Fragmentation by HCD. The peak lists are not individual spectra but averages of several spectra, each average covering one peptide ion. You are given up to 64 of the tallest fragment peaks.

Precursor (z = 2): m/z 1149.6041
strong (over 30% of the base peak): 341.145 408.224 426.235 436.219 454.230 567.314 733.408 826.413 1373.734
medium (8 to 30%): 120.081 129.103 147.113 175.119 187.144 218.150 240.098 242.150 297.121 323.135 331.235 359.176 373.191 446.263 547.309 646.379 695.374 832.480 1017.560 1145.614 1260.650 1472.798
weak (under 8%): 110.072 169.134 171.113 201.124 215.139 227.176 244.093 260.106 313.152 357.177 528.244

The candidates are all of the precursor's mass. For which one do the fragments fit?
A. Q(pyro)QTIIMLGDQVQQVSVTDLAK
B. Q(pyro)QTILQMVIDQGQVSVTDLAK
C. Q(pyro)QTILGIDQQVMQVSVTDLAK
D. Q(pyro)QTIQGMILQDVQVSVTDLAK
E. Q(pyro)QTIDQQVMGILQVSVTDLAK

Answer: B
Counting the matched b and y ions gives 12 for A, 19 for B, 12 for C, 11 for D and 11 for E.

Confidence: 0.99
Ion assignments: 147.113 [y1 +K] | 218.150 [y2 +A] | 331.235 [y3 +L] | 446.263 [y4 +D] | 547.309 [y5 +T] | 646.379 [y6 +V] | 733.408 [y7 +S] | 832.480 [y8 +V] | 1017.560 [y10 +GQ] | 1145.614 [y11 +Q] | 1260.650 [y12 +D] | 1373.734 [y13 +I] | 1472.798 [y14 +V] | 240.098 [b2 +Q(pyro)Q] | 341.145 [b3 +T] | 454.230 [b4 +I] | 567.314 [b5 +L] | 695.374 [b6 +Q] | 826.413 [b7 +M] | 129.103 [y1-H2O] | 201.124 [y2-NH3] | 323.135 [b3-H2O] | 436.219 [b4-H2O] | 313.152 [a3] | 426.235 [a4] | 187.144 [int. TI-CO] | 215.139 [int. TI] | 227.176 [int. IL] | 242.150 [int. LQ] | 244.093 [int. DQ] | 260.106 [int. QM] | 357.177 [int. IDQ] | 359.176 [int. QMV] | 373.191 [int. LQM]